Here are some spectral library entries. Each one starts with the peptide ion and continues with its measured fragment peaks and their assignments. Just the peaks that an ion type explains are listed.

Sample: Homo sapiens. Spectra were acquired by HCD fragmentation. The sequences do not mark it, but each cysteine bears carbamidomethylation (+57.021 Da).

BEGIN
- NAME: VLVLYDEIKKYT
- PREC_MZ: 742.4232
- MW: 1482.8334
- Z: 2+
#Product m/z,Abund,assignment
136.075,15,Imm-Y
185.165,53,a2
213.159,100,b2
242.185,6,internal-IK
257.197,8,internal-KK
283.130,6,y2
312.227,33,b3
358.159,3,internal-DEI
408.141,9,internal-YDE
411.224,10,y3
425.309,4,b4
521.222,13,internal-LYDE
530.277,3,y8++
539.320,10,y4
586.815,10,y9++
636.346,9,y10++
652.410,4,y5
692.883,5,y11++
896.468,12,y7
1059.534,21,y8
1172.615,20,y9
1201.710,3,b10
1271.684,12,y10
END
Estimated confidence: 0.99

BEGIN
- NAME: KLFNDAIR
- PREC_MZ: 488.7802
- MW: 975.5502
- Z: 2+
#Product m/z,Abund,assignment
120.081,10,Imm-F
157.108,1,y1-H2O
158.092,3,y1-NH3
175.118,22,y1
214.190,1,a2
224.175,8,b2-H2O
225.159,5,b2-NH3
230.075,1,internal-ND
233.164,7,internal-LF-CO
242.185,5,b2
261.158,2,internal-LF
262.117,2,internal-FN
271.175,3,y2-NH3
288.202,3,y2
301.112,4,internal-NDA
342.212,2,y3-NH3
359.238,38,y3
371.242,4,b3-H2O
377.145,4,internal-FND
414.199,2,internal-NDAI
448.181,3,internal-FNDA
457.240,1,y4-NH3
474.265,7,y4
479.775,2,p-H2O++
480.270,4,p-NH3++
571.282,4,y5-NH3
588.308,22,y5
618.322,2,b5
718.350,6,y6-NH3
735.375,100,y6
831.439,2,y7-NH3
848.458,46,y7
END
Estimated confidence: 0.99